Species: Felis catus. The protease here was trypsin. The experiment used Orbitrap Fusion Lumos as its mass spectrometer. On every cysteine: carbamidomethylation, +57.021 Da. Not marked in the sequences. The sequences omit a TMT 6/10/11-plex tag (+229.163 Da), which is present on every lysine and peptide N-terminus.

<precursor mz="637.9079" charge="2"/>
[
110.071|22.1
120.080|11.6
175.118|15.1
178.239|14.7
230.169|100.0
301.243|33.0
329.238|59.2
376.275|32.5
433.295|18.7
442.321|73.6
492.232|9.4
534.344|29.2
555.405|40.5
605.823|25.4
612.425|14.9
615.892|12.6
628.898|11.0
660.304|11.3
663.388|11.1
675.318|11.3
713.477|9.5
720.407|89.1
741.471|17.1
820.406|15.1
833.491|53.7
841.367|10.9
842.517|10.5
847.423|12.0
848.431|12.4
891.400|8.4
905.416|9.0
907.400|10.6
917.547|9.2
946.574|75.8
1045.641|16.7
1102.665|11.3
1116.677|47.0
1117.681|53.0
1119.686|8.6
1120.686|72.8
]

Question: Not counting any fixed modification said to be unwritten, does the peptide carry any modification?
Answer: Nope.

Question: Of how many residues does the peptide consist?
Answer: A total of 8 residues.

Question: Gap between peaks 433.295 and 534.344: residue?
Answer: gap=101.049; residue=threonine (T); residue mass=101.048

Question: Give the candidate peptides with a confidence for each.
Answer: VLLGETGK
Estimated probability: 99%

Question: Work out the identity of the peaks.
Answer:
  230.169 tag ion
  720.407 y(5)
  946.574 y(7)
  442.321 b(2)
  329.238 b(1)
  833.491 y(6)
  555.405 b(3)
  301.243 a(1)
  376.275 y(1)
  534.344 y(3)
  433.295 y(2)
  741.471 b(5)
  612.425 b(4)
  663.388 y(4)
  628.898 precursor-H2O^2
  842.517 b(6)
  713.477 a(5)

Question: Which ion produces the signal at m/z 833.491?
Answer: Peak m/z 833.491 -> y(6): the last 6 residues (LGETGK), charge 1+.